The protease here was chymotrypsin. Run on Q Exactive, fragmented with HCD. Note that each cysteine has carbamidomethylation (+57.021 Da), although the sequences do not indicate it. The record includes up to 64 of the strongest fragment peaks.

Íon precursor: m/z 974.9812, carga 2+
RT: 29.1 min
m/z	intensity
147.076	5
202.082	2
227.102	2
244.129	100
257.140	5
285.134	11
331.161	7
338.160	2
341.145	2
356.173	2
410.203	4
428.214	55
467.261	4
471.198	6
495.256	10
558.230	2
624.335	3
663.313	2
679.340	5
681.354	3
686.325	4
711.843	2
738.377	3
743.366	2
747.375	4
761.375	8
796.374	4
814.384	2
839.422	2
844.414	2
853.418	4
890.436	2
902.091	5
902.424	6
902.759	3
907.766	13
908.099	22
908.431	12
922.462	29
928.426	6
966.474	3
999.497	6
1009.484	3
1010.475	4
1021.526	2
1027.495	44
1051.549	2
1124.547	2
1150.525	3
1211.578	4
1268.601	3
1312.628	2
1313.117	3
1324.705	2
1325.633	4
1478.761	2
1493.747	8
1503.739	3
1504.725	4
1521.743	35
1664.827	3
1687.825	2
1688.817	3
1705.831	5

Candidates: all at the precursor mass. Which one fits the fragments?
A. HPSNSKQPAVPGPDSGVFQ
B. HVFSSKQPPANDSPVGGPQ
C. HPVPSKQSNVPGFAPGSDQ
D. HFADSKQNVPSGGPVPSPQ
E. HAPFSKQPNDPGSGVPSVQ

D
The b and y ion matches total 1 for A, 4 for B, 2 for C, 29 for D and 1 for E.

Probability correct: 99%
Peaks accounted for:
y1 147.076
SGG internal 202.082
y2-NH3 227.102
y2 244.129
a2 257.140
b2 285.134
y3 331.161
b3-H2O 338.160
b3 356.173
y4-H2O 410.203
y4 428.214
b4 471.198
PSGGPV internal 495.256
b5 558.230
y6 624.335
b13++ 663.313
y7 681.354
b6 686.325
b14++ 711.843
y8 738.377
b15++ 761.375
b7-H2O 796.374
b7 814.384
b17-H2O++ 844.414
b17++ 853.418
y10 922.462
b8 928.426
prec-NH3++ 966.474
a9 999.497
b9-H2O 1009.484
b9-NH3 1010.475
y11 1021.526
b9 1027.495
b10 1124.547
b11 1211.578
b12 1268.601
b13 1325.633
y15 1478.761
a15 1493.747
b15-H2O 1503.739
b15-NH3 1504.725
b15 1521.743
y17 1664.827
b17-H2O 1687.825
b17-H2O isotope 1688.817
b17 1705.831